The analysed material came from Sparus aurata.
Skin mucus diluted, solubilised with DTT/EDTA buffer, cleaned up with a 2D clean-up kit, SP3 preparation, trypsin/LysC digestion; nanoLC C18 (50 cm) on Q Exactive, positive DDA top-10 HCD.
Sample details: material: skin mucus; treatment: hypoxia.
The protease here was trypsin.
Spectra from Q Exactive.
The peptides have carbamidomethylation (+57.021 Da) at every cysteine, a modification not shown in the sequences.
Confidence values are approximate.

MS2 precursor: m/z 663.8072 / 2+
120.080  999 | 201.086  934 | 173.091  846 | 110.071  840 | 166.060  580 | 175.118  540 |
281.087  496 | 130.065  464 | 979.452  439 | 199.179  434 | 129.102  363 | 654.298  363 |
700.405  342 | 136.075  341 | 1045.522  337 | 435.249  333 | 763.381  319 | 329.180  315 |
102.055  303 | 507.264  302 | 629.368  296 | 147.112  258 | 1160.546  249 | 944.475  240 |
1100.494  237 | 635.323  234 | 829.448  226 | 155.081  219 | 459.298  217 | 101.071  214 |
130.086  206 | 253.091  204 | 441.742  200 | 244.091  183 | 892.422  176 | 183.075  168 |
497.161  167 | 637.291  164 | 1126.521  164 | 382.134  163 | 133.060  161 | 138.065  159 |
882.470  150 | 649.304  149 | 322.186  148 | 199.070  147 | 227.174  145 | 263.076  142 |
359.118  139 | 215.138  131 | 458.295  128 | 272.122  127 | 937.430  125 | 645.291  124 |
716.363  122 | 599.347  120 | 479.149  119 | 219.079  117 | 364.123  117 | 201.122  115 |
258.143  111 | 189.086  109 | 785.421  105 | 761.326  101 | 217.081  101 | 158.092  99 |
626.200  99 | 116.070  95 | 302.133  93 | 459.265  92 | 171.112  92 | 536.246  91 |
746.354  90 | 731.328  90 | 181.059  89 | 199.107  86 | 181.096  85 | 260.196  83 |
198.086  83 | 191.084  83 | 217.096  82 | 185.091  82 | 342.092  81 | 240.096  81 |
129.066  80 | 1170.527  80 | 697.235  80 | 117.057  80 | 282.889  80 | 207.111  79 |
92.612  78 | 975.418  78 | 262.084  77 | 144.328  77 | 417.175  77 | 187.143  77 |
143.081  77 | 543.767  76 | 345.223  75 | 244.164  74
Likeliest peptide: EAFSEQQGQFR
Reliability: 0.99
PTMs: none | Elemental formula: C57H83N17O20 | Calculated mass: 1325.6000 Da | Intensity explained: 30% | Cleavages seen: 8 of 10 | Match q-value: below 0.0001 | Protein: Golgin B1 (golgb1, A0A671VXN4) | Protein positions: 891-901 | Measured neutral mass: 1325.600 Da
Matched peaks:
m/z 175.118: y1
m/z 322.186: y2
m/z 507.264: y4
m/z 635.323: y5
m/z 763.381: y6
m/z 892.422: y7
m/z 979.452: y8
m/z 1126.521: y9
m/z 201.086: b2
m/z 158.092: y1-NH3
m/z 746.354: y6-NH3
m/z 183.075: b2-H2O
m/z 417.175: b4-H2O
m/z 102.055: a1
m/z 173.091: a2
m/z 101.071: immonium Q
m/z 120.080: immonium F